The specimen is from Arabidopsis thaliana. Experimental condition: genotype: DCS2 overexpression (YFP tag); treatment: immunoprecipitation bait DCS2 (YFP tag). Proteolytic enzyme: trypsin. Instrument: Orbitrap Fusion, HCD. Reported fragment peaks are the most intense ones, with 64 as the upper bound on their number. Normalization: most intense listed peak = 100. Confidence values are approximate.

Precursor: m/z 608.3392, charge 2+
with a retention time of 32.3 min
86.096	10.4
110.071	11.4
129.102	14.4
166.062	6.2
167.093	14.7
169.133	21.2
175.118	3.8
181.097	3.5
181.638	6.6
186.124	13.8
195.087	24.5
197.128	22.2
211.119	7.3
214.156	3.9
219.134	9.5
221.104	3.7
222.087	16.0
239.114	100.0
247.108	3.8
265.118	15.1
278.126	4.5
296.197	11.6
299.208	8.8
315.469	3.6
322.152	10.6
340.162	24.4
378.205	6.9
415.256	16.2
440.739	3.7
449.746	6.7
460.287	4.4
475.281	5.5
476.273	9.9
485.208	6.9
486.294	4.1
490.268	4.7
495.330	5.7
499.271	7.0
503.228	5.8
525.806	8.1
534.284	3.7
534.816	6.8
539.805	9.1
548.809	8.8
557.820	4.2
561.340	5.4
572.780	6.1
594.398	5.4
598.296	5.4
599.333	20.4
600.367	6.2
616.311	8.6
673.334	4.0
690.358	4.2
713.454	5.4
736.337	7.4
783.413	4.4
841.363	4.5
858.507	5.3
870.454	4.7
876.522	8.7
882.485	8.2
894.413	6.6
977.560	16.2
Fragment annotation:
y2	219.134
y4	415.256
y6	600.367
y7	713.454
y8	876.522
y9	977.560
y10^2	557.820
b2	239.114
b3	340.162
b4	503.228
b5	616.311
b6	673.334
b8^2	449.746
b9^2	499.271
b10^2	548.809
y8-H2O	858.507
b2-H2O	221.104
b3-H2O	322.152
b4-H2O	485.208
b5-H2O	598.296
b7-H2O	783.413
b8-H2O^2	440.739
b9-H2O^2	490.268
b10-H2O^2	539.805
a2	211.119
p-H2O^2	599.333
internal-PV-CO	169.133
internal-GK	186.124
internal-PV	197.128
internal-TY-H2O	247.108
internal-TY	265.118
internal-PVV	296.197
internal-IGK	299.208
internal-TYI	378.205
imm(L/I)	86.096
imm(H)	110.071
Peptide: THTYIGKPVVT
Estimated probability: 99%
Lower-ranked matches: -
Elemental formula: C56H90N14O16
Calculated monoisotopic mass: 1214.6659 Da
Share of listed intensity explained: 68%
Specificity: one end was not made by the enzyme